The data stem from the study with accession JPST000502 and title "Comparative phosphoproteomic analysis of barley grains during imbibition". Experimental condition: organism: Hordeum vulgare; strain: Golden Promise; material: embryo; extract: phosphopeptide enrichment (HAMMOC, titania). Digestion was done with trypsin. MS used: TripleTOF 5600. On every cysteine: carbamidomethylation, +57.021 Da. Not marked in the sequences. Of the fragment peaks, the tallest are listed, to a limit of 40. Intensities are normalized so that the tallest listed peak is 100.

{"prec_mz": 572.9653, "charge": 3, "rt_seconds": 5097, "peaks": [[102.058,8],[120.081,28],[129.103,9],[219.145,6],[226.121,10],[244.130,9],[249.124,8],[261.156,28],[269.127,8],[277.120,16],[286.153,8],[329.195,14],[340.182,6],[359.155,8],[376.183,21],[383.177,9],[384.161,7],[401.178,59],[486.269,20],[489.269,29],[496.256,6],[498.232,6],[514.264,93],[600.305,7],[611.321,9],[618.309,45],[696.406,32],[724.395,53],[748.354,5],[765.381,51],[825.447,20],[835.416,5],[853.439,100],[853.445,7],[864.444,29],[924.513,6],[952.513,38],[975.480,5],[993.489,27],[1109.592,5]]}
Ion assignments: 853.439 -> b7, 514.264 -> b4, 401.178 -> b3, 724.395 -> b6, 765.381 -> y6, 618.309 -> y5, 952.513 -> b8, 696.406 -> a6, 489.269 -> y4, 864.444 -> y7, 261.156 -> y2, 120.081 -> imm F, 993.489 -> y8, 376.183 -> y3, 825.447 -> a7, 486.269 -> a4, 277.120 -> internal-FE, 244.130 -> y2-NH3, 129.103 -> y1-H2O, 611.321 -> b5, 286.153 -> b2, 249.124 -> b4-NH3^2+, 269.127 -> b2-NH3, 359.155 -> y3-NH3, 600.305 -> y5-H2O, 924.513 -> a8, 496.256 -> b4-H2O, 748.354 -> y6-NH3, 975.480 -> y8-H2O, 835.416 -> b7-H2O
Matches: {"ERDIPIEVFELDNK": 0.99}
Mods: none; Elemental formula: C76H121N19O26; Mass error: +0.6 ppm; Explained intensity: 91%; Backbone bonds with an ion: 11 of 13; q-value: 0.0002